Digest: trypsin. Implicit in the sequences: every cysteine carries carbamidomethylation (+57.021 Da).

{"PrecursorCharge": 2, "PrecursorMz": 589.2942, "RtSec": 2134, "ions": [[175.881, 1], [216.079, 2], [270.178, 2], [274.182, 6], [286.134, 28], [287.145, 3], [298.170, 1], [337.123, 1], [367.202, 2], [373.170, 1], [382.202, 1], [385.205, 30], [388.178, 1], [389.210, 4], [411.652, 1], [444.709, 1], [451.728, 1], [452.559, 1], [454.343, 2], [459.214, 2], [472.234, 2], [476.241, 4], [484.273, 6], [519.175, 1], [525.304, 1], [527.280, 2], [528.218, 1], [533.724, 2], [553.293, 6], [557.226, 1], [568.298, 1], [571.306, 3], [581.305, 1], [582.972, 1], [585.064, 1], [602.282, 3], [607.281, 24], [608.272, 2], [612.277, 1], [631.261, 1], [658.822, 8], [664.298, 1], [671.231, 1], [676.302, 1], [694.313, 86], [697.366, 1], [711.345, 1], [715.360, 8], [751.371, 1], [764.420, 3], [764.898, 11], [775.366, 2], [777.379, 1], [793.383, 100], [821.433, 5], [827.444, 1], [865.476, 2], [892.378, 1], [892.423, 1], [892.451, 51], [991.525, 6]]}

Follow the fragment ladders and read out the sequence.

The precursor appears at m/z 589.2942 with charge 2+; its neutral mass is 1176.574 Da.

Take water plus a proton (19.018) as the start and read the y series from the C-terminus:
y2 274.182: +255.164 = a gap (could be R + V, in either order)
y3 389.210: +115.028 = D
y4 476.241: +87.031 = S
y5 607.281: +131.040 = M
y6 694.313: +87.032 = S
y7 793.383: +99.070 = V
y8 892.451: +99.068 = V
y9 991.525: +99.074 = V
From the last y ion to the intact peptide (MH+): 186.06 = a gap (could be A + D, or E + G, in either order)

b ladder from the N-terminus, baseline proton = 1.007:
b 286.134: +285.127 = a gap (could be E + R, in either order)
b 385.205: +99.071 = V
b 484.273: +99.068 = V
b 571.306: +87.033 = S

What the steps support is <186.06>VVVSMSD<255.164>; they leave the rest open.

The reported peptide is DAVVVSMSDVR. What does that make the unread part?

186.06: DA, 186.064 by calculation
255.164: VR, 255.170 by calculation
Whole peptide: calculated 1176.581 Da, measured 1176.574.

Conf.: near certain, 99%
Fragment matches: int. AVV = 270.18 | y2 = 274.18 | b3 = 286.13 | b4-H2O = 367.20 | b4 = 385.21 | y3 = 389.21 | y4-NH3 = 459.21 | y4 = 476.24 | b5 = 484.27 | b6-H2O = 553.29 | b6 = 571.31 | y5 = 607.28 | y6-H2O = 676.30 | y6 = 694.31 | y7-H2O = 775.37 | y7 = 793.38 | y8 = 892.45 | y9 = 991.53